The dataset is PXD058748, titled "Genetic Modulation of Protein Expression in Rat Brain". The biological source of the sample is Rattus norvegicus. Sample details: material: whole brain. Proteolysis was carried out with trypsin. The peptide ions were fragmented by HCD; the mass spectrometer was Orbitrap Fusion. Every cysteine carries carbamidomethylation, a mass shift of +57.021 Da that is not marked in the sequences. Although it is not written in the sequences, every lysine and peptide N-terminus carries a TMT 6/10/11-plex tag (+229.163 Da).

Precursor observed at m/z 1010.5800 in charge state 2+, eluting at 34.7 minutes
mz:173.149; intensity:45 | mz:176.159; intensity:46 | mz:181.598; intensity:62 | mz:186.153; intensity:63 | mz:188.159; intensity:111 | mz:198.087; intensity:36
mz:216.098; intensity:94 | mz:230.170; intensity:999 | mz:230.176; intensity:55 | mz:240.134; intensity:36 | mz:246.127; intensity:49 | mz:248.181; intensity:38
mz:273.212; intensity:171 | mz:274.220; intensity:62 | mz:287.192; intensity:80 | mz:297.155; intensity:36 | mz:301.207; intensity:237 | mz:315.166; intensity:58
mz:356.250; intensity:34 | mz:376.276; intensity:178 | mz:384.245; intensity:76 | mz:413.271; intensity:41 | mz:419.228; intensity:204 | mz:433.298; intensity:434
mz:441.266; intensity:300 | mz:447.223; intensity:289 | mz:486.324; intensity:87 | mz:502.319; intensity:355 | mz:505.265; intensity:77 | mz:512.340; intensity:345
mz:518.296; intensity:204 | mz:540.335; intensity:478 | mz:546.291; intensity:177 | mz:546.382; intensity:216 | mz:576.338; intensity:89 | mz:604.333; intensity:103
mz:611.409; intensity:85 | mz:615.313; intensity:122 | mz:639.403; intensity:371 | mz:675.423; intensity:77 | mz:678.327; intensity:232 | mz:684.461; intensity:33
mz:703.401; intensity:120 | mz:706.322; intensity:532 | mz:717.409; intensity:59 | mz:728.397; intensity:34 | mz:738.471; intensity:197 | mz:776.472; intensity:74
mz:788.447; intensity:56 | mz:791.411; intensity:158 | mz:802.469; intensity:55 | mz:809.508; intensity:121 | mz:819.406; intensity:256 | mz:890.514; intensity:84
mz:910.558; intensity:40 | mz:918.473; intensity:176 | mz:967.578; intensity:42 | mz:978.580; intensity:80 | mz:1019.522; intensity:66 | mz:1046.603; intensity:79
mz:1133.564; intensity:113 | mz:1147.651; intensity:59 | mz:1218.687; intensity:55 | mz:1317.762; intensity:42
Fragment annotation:
376.28: y(1) +K
433.30: y(2) +G
546.38: y(3) +I
675.42: y(4) +E
776.47: y(5) +T
890.51: y(6) +N
1046.60: y(8) +GV
1147.65: y(9) +T
1218.69: y(10) +A
1317.76: y(11) +V
301.21: b(1) +A
505.27: b(3) +M(+15.99)G
604.33: b(4) +V
703.40: b(5) +V
802.47: b(6) +V
384.25: b(2)-64
441.27: b(3)-64
540.34: b(4)-64
639.40: b(5)-64
738.47: b(6)-64
809.51: b(7)-64
910.56: b(8)-64
967.58: b(9)-64
273.21: a(1)
576.34: a(4)
978.58: p-64^2
297.16: int VNT-18
315.17: int VNT
230.17: tag ion
Top candidate: AM(+15.99)GVVVATGVNTEIGK
Chance of being right: 0.99
Modifications: oxidation on M2; Molecular formula: C82[13C]8H156N20[15N]2O27S; Theoretical neutral mass: 2019.1440 Da; Share of listed intensity explained: 53%; Bonds covered: 13 of 15; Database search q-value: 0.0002; Order not fixed by the main ion series: M2-G3, G9-V10